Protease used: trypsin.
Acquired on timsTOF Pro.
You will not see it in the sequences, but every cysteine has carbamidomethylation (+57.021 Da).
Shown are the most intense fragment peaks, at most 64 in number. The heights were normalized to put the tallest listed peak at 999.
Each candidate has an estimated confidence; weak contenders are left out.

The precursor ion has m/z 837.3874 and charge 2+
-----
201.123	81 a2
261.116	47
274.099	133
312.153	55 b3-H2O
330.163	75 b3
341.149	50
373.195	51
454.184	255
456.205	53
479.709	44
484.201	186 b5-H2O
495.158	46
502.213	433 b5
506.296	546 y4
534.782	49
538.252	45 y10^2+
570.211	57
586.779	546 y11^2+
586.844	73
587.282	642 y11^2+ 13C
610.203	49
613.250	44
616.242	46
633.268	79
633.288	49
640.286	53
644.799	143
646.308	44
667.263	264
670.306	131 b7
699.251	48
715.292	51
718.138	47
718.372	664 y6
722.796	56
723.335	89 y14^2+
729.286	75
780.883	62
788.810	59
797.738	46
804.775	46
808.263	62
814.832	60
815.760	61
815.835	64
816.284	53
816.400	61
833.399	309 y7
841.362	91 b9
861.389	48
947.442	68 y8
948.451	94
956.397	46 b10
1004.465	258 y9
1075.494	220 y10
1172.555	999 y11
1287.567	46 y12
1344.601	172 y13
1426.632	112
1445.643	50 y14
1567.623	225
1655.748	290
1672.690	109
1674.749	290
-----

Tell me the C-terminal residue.
K, lysine.

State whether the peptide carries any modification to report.
No modification to report.

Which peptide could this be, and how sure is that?
DLTGDPAGNDPDPYVK (secure, 99%)

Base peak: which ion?
Peak at m/z 1172.555, assigned y11: the last 11 residues (PAGNDPDPYVK), charge 1+.

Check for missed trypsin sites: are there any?
No, none.

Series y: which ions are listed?
y4, y6, y7, y8, y9, y10, y11, y12, y13 and y14.

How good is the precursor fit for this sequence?
We calculate m/z 837.3863, so the error is +1.3 ppm.